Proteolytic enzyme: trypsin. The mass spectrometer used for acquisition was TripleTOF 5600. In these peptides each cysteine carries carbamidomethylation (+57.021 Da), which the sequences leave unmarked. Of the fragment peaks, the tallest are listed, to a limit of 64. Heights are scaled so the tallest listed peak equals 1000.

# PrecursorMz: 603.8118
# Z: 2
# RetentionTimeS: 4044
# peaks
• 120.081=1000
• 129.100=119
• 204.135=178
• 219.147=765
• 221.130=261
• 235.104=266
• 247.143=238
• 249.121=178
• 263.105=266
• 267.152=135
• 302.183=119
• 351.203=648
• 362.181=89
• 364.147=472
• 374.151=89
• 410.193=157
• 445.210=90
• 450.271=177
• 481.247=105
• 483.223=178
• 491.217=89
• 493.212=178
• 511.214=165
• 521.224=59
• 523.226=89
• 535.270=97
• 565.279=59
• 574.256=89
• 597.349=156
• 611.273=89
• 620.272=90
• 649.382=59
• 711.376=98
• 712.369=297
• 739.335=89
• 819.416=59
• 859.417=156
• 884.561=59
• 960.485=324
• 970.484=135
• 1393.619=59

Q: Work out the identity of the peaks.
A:
ion	m/z
y2	204.135
y3	351.203
y4	450.271
y6	712.369
y8	960.485
b2	247.143
a2	219.147
internal FT-28	221.130
internal FT	249.121
internal FD	263.105
imm F	120.081

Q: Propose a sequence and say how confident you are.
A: VFTFDFVFGK (0.99)

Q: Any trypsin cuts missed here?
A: No, none.

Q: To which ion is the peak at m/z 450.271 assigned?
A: The identity of the m/z 450.271 peak is y4: the last 4 residues (VFGK), charge 1+.

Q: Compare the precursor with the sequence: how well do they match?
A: The calculated value is m/z 603.8133, and the resulting error is -2.5 ppm.